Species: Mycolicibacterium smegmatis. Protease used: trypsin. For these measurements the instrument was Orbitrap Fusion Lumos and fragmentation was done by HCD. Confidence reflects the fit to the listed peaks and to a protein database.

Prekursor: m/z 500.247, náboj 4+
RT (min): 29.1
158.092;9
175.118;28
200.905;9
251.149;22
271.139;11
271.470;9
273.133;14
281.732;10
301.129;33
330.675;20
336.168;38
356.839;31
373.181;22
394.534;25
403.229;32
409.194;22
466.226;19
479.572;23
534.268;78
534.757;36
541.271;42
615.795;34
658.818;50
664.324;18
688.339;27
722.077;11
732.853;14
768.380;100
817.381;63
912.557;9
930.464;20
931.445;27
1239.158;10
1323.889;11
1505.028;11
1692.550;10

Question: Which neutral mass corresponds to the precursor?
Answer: 1996.959 Da, found by subtracting 1.00728 from the m/z and multiplying the difference by 4.

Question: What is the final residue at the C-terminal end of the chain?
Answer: Residue: arginine (R).

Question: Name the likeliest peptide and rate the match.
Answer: SERPAFELHYPHMVER
Est. probability: 99%

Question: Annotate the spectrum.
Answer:
158.092: y(1)-NH3
175.118: y(1)
251.149: int. LH
271.139: b(5)²⁺
273.133: int. HY-CO
301.129: int. HY
336.168: y(5)²⁺
356.839: y(8)³⁺
373.181: b(3)
394.534: y(9)³⁺
403.229: y(3)
409.194: b(7)²⁺
466.226: y(7)²⁺
534.268: y(4)
534.757: y(8)²⁺
541.271: b(5)
615.795: b(10)²⁺
664.324: b(11)²⁺
688.339: b(6)
732.853: b(12)²⁺
768.380: y(6)
817.381: b(7)
930.464: b(8)
931.445: y(7)

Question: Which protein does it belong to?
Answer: Cytochrome c oxidase subunit 1 (ctaD, I7G2W4), residues 47 to 62.

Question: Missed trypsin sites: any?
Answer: Missed sites: 0.

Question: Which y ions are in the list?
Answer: y1, y3, y4, y5, y6, y7, y8 and y9.